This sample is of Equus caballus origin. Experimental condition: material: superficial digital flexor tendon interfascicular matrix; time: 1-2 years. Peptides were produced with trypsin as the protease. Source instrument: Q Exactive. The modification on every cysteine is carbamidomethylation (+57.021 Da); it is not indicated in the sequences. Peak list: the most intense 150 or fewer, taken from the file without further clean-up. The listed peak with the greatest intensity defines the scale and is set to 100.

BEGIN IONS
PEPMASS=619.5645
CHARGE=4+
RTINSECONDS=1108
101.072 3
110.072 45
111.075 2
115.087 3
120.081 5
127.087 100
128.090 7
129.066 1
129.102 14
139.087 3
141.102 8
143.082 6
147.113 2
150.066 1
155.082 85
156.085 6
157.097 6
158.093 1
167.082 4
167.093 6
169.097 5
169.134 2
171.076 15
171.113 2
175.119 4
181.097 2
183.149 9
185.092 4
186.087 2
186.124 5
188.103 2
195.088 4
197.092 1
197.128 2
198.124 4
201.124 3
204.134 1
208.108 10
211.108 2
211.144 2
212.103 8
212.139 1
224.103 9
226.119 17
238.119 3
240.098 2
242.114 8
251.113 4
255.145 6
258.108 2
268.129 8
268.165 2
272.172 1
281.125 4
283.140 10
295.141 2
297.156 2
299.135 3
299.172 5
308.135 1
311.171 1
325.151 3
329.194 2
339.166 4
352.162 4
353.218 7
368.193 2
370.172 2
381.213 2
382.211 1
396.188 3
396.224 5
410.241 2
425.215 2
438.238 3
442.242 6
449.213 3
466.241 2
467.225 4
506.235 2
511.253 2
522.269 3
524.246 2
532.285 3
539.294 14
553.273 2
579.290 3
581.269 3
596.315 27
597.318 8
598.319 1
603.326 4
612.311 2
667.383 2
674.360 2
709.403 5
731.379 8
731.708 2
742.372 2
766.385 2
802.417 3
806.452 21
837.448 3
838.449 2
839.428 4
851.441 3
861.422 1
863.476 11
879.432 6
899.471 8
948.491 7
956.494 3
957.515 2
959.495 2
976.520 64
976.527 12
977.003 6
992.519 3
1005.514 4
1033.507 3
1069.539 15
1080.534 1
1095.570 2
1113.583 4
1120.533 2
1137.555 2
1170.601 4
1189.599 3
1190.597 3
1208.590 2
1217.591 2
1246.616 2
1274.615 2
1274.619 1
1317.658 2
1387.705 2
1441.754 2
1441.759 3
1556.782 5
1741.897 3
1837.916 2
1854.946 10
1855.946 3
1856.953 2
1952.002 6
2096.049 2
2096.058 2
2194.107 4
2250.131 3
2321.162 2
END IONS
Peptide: GPAGPSGPP[Oxidation]GKDGTLGHP[Oxidation]GPIGPP[Oxidation]GPR
Estimated probability: 70%
Also possible: none of these (confidence 30%)
Measured neutral mass: 2474.229 Da
Peak identities:
AG-CO internal: 101.072
imm. H: 110.072
imm. H M+1: 111.075
a2: 127.087
a2 M+1: 128.090
AG internal: 129.066
PA-CO internal: 141.102
P[Oxidation]G-CO internal: 143.082
b2: 155.082
b2 M+1: 156.085
PS-CO internal: 157.097
y1-NH3: 158.093
PS-H2O internal: 167.082
GH-CO internal: 167.093
PA internal: 169.097
P[Oxidation]G internal: 171.076
LG internal: 171.113
y1: 175.119
PI-CO internal: 183.149
PS internal: 185.092
GK internal: 186.124
GH internal: 195.088
a3: 198.124
b3-H2O: 208.108
PP[Oxidation] internal: 211.108
PI internal: 211.144
GPS-H2O internal: 224.103
b3: 226.119
GPS internal: 242.114
HP[Oxidation] internal: 251.113
y2-NH3: 255.145
GPP[Oxidation] internal: 268.129
GPI internal: 268.165
y2: 272.172
b4: 283.140
GPSG internal: 299.135
P[Oxidation]GK internal: 299.172
GHP[Oxidation] internal: 308.135
GPP[Oxidation]G internal: 325.151
y3: 329.194
PSGP internal: 339.166
P[Oxidation]GPI internal: 381.213
PP[Oxidation]GK internal: 396.224
y4-NH3: 425.215
P[Oxidation]GPIG internal: 438.238
y4: 442.242
b6-H2O: 449.213
b6: 467.225
b7-H2O: 506.235
PP[Oxidation]GKD internal: 511.253
y5-NH3: 522.269
b7: 524.246
y5: 539.294
y6-NH3: 579.290
y6: 596.315
y6 M+1: 597.318
y6 M+2: 598.319
y7: 709.403
y8: 806.452
y9: 863.476
y10-NH3: 959.495
y10: 976.520
y11: 1113.583
y12: 1170.601
y15: 1441.759
y16: 1556.782
y18: 1741.897
y19-NH3: 1837.916
y19: 1854.946
y19 M+1: 1855.946
y19 M+2: 1856.953
y20: 1952.002
y22: 2096.049
y24: 2250.131
y25: 2321.162